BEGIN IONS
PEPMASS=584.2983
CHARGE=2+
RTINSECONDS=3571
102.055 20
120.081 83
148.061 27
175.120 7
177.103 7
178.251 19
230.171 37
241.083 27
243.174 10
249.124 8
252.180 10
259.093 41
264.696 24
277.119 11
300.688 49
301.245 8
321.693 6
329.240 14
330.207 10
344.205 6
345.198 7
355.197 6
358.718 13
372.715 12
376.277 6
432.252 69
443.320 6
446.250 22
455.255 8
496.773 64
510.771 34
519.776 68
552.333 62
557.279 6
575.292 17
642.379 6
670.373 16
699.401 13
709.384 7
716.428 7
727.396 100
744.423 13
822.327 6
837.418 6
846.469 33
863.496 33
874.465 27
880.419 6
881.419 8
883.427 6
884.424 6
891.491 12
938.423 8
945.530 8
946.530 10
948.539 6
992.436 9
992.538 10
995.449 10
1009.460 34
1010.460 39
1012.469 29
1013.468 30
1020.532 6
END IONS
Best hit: (tmt)-VRDSGFEE 0.99
Error: +4.3 ppm
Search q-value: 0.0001
Protein: Swt1-like HEPN domain-containing protein (Dhaf_0639, B8FV58)
Location: 1130-1137
Species: Desulfitobacterium hafniense
Measured neutral mass: 1166.582 Da
Order taken from the database: R2-S4
Peaks accounted for: y1 (148.061), b1 (329.240), b4++ (344.205), b5 (744.423), b5++ (372.715), b6 (891.491), b6++ (446.250), b7 (1020.532), b7++ (510.771), y2-H2O (259.093), y7-NH3 (822.327), b4-NH3 (670.373), b5-NH3 (727.396), b6-NH3 (874.465), a1 (301.245), a5 (716.428), a6 (863.496), a7 (992.538), p-H2O++ (575.292), imm(E) (102.055), imm(F) (120.081), intact tag (230.171)

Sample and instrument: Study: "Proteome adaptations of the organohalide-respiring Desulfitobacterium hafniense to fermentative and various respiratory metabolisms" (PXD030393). The specimen is from Desulfitobacterium hafniense DCB-2. Sample details: strain: DCB-2; material: cells; extract: OFF-Gel peptide fraction; fraction: 01. The protein sample was treated with trypsin for digestion. MS instrument: Orbitrap Fusion Lumos | fragmentation: HCD.